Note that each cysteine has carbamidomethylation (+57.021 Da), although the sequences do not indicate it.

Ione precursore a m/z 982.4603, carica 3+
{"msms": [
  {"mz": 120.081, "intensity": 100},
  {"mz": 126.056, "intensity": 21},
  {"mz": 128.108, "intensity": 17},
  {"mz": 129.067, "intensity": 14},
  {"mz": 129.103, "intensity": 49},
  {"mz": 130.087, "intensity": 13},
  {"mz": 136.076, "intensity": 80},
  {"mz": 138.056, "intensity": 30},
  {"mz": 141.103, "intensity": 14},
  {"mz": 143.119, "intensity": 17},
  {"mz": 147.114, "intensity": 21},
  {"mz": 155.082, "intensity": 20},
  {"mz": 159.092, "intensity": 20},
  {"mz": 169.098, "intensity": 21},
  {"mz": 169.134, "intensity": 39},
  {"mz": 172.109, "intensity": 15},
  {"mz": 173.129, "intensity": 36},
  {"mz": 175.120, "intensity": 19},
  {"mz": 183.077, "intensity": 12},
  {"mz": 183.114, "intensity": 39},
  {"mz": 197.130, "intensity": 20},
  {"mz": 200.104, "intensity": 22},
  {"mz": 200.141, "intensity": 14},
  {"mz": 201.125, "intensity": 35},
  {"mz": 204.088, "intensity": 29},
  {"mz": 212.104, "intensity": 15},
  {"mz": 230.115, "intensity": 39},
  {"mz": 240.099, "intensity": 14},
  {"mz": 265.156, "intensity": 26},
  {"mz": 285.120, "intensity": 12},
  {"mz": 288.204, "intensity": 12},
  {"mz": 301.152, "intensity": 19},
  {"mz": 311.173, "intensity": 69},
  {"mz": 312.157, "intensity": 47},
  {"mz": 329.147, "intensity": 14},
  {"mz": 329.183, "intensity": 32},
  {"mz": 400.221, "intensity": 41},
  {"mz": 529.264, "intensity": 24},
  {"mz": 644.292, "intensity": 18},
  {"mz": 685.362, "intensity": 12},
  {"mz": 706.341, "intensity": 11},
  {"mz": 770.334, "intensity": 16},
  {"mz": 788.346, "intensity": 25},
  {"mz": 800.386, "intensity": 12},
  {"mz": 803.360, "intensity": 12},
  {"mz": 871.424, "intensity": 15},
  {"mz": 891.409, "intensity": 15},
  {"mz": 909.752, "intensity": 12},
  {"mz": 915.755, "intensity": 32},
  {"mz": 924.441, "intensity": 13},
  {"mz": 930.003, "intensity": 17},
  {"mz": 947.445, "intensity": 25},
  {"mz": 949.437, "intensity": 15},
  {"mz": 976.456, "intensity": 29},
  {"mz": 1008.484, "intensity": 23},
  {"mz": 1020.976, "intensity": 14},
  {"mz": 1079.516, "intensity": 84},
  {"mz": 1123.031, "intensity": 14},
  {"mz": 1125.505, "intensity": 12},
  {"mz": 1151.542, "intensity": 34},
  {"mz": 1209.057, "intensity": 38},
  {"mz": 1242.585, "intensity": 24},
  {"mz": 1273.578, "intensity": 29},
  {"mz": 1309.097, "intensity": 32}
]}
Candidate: VTQAEDGSPVDFSQEISFHADKYEFV (0.99)
Mods: none
Error: +6.4 ppm
Share of listed intensity explained: 70%
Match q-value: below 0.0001
Source protein: Coatomer subunit delta (COPD, D2Y4R5)
Location: 482-507
Protein's organism: Bombyx mori
Measured neutral mass: 2944.359 Da
Interpreted peaks: y2+ at 265.156, y5+ at 685.362, y6+ at 800.386, y7+ at 871.424, y8+ at 1008.484, y10+ at 1242.585, y18++ at 1079.516, y19++ at 1123.031, y20++ at 1151.542, y21++ at 1209.057, y22++ at 1273.578, y23++ at 1309.097, y24+++ at 915.755, y25+++ at 949.437, b2+ at 201.125, b3+ at 329.183, b4+ at 400.221, b5+ at 529.264, b6+ at 644.292, b8+ at 788.346, b2-H2O+ at 183.114, b3-H2O+ at 311.173, b3-NH3+ at 312.157, b8-H2O+ at 770.334, a2+ at 173.129, prec-H2O+++ at 976.456, internal-PV-CO at 169.134, internal-QA-CO at 172.109, internal-PV at 197.130, internal-QA at 200.104, internal-TQ-H2O at 212.104, internal-TQ at 230.115, internal-TQA at 301.152, internal-QAE at 329.147, F immonium at 120.081, Y immonium at 136.076

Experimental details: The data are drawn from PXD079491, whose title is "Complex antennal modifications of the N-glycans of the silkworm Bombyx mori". In terms of species, the sample is from Bombyx mori. Sample details: extract: HILIC glycopeptide enrichment, trypsin in-solution digest. The proteins were cleaved with trypsin. The instrument in this experiment was Q Exactive HF; ions were fragmented by HCD.